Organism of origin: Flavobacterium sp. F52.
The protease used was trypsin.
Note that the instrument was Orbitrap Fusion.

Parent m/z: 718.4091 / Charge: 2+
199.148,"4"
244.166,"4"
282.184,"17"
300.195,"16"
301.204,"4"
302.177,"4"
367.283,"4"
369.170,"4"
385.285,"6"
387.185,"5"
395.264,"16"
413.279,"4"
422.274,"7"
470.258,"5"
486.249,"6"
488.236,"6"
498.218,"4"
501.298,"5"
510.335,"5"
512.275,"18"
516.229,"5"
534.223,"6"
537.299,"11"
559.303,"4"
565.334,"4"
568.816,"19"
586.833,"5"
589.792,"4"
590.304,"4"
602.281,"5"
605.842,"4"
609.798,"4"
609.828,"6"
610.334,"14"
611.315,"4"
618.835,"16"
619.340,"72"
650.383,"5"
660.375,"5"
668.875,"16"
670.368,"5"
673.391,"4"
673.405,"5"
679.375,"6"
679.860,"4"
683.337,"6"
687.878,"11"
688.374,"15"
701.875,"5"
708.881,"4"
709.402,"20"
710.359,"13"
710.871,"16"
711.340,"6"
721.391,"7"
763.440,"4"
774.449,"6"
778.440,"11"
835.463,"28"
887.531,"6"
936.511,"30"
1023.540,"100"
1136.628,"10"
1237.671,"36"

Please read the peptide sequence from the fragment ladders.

The precursor has m/z 718.4091 and charge 2+, which gives a neutral mass of 1434.804 Da.

y series, C-terminal residue first, counted from water plus a proton (19.018):
y? 422.274: +403.256 = a gap, left open
y? 537.299: +115.025 = D
y? 650.383: +113.084 = L/I
y? 778.440: +128.057 = Q
y? 835.463: +57.023 = G
y? 936.511: +101.048 = T
y? 1023.540: +87.029 = S
y? 1136.628: +113.088 = L/I
y? 1237.671: +101.043 = T
Beyond the last y ion, up to the whole peptide (MH+): 198.14 = a mass that would fit V + V

Combined: <198.14>TLSTGQLD<403.256>. These steps give only the mass of each gap. Leu and Ile weigh the same, so both are written L.

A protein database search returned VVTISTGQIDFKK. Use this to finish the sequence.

The gap of 198.14 is VV, calculated 198.137.
The gap of 403.256 is FKK, calculated 403.258.
Calculated mass 1434.808 Da; observed 1434.804 Da.

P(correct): 99%
Assigned peaks: y3 (422.274) | y4 (537.299) | y5 (650.383) | y6 (778.440) | y7 (835.463) | y8 (936.511) | y9 (1023.540) | y9^2 (512.275) | y10 (1136.628) | y10^2 (568.816) | y11 (1237.671) | y11^2 (619.340) | y12^2 (668.875) | y11-H2O^2 (610.334) | b4-H2O (395.264) | precursor-H2O^2 (709.402)